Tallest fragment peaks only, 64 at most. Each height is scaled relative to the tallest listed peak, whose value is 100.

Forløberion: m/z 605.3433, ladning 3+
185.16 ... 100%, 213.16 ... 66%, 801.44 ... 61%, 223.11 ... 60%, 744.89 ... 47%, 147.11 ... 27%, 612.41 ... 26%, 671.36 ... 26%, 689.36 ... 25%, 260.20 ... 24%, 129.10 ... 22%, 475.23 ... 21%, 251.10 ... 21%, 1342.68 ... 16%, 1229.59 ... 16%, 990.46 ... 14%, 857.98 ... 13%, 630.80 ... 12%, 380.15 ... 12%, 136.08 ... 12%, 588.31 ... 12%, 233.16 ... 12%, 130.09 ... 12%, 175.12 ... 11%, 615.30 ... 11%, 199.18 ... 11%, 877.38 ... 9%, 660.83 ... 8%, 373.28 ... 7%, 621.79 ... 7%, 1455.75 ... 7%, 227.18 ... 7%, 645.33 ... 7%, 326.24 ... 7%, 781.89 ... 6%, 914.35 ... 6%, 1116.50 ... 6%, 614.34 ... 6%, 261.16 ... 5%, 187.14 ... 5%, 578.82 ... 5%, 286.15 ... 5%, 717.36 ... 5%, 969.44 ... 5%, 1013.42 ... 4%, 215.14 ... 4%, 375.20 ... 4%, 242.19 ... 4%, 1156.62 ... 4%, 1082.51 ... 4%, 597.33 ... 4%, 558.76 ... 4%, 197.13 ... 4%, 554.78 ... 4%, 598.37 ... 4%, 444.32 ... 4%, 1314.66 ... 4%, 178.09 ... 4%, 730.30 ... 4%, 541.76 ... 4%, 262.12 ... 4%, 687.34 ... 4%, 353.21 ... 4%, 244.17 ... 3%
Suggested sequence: VLLFNATGDRDPAALLK, confident
Modified residues: none
Chemical formula: C82H136N22O24
Theoretical neutral mass: 1813.0098 Da
Precursor error: -0.9 ppm
Matched intensity: 57%
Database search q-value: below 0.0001
Source protein: Folylpolyglutamate synthase, mitochondrial (FPGS, Q05932)
Measured neutral mass: 1813.008 Da
Residues whose order the peaks leave open: T7-D11, P12-A13
Peak identities: y1 147.11, y2 260.20, y3 373.28, y3^2 187.14, y4 444.32, y6 612.41, y11^2 578.82, y12^2 614.34, y13^2 671.36, y14^2 744.89, y15^2 801.44, y16^2 857.98, b2 213.16, b3 326.24, y1-18 129.10, y1-17 130.09, y2-18 242.19, a2 185.16, internal LL-28 199.18, internal LL 227.18, internal LF-28 233.16, internal LF 261.16, internal FN 262.12, internal LFN 375.20

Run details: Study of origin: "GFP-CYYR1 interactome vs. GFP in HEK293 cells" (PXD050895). Species sampled: Homo sapiens. Recorded for this sample: strain: HEK293; material: cell lysate; extract: GFP-Trap affinity pull-down. Digest: trypsin. Spectra from Q Exactive HF-X, fragmentation method HCD.